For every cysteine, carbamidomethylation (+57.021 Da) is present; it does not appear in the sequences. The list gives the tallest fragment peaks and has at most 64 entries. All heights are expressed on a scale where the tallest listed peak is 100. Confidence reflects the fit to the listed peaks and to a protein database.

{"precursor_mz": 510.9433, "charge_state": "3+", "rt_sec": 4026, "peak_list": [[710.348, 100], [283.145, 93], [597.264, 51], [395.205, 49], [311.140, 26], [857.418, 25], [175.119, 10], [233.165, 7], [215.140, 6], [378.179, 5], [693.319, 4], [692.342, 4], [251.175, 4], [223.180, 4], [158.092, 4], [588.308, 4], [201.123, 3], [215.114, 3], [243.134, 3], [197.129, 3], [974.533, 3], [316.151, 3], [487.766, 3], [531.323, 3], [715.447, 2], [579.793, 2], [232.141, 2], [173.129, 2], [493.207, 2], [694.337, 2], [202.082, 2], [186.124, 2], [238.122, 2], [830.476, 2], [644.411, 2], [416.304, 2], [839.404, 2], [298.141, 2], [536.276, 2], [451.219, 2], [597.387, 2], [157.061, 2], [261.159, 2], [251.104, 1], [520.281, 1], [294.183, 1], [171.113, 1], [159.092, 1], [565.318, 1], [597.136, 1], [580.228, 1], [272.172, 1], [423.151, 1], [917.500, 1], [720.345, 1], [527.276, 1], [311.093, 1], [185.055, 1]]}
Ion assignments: 175.119 -> y1, 416.304 -> y3, 531.323 -> y4, 644.411 -> y5, 715.447 -> y6, 830.476 -> y7, 917.500 -> y8, 974.533 -> y9, 487.766 -> y9^2, 588.308 -> y11^2, 243.134 -> b2, 158.092 -> y1-NH3, 536.276 -> y10-NH3^2, 579.793 -> y11-NH3^2, 215.140 -> a2
Rank 1: ELISNGSDALDKIR
Certainty: probable
PTMs: none; Theoretical neutral mass: 1529.8049 Da; Precursor error: +2.0 ppm; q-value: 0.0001; Measured neutral mass: 1529.808 Da
Probably mixed in: YFLSDYGR [z=2] - 232.141 -> y2, 311.140 -> b2, 395.205 -> y3, 597.264 -> y5, 710.348 -> y6, 857.418 -> y7

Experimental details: The sample originates from Bombyx mori. Experimental condition: material: whole animal; time: pupa, day 3 post-pupation; stage: pupa. Protein digestion was performed with trypsin. Instrument used: Orbitrap Exploris 480. Fragmentation used: HCD.